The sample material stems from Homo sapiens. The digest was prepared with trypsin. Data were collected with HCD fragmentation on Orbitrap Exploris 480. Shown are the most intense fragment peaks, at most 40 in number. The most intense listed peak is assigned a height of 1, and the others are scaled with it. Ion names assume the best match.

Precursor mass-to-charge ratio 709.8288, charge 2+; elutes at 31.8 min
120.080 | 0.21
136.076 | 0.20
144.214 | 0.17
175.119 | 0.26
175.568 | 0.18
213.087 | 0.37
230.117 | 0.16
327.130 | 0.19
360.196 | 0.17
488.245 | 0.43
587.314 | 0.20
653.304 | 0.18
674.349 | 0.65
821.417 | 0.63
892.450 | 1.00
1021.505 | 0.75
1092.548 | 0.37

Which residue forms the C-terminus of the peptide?
The residue is arginine (R).

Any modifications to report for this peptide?
Modifications to report: none.

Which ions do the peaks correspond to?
[(175.12, "y1 +R"), (488.25, "y4 +SPE"), (587.31, "y5 +V"), (674.35, "y6 +S"), (821.42, "y7 +F"), (892.45, "y8 +A"), (1021.51, "y9 +E"), (1092.55, "y10 +A"), (327.13, "b4"), (213.09, "PD internal"), (120.08, "imm(F)")]

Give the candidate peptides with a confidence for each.
GGPDAEAFSVSPER
How sure: firm

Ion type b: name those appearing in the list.
b4.

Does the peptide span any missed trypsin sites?
There are none.

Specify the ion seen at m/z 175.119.
The ion at m/z 175.119 is y1, corresponding to the last residue (R), charge 1+.

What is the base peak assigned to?
mz=892.450; ion=y8; description=the last 8 residues (AFSVSPER), charge 1+